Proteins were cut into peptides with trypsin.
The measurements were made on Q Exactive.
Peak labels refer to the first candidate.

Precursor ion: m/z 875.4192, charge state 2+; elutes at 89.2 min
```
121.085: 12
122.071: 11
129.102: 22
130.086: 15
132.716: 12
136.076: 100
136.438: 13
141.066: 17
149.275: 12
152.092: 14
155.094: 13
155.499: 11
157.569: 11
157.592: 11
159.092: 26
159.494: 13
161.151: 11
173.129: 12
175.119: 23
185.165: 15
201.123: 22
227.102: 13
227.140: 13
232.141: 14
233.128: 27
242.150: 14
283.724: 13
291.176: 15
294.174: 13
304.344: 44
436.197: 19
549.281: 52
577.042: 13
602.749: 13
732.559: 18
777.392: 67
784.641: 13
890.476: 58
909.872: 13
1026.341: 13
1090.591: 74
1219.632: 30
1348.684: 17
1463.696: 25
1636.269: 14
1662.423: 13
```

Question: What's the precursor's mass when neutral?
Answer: Result 1748.824 Da; calc: (m/z − 1.00728) × 2.

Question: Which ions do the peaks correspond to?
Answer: 175.12: y1 +R, 436.20: y3 +C[Carbamidomethyl]T, 549.28: y4 +L, 777.39: y6 +DI, 890.48: y7 +I, 1090.59: y9 +SL, 1219.63: y10 +E, 1348.68: y11 +E, 1463.70: y12 +D

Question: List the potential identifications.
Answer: {"GAGTDEESLIDILC[Carbamidomethyl]TR": "99%"}

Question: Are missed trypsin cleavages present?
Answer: No missed cleavages.

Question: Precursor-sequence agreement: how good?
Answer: The m/z should be 875.4198 in theory, so the error is -0.7 ppm.

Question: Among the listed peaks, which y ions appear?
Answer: y1, y3, y4, y6, y7, y9, y10, y11 and y12.

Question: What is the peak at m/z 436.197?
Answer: Peak m/z 436.197 -> y3: the last 3 residues (CTR), charge 1+.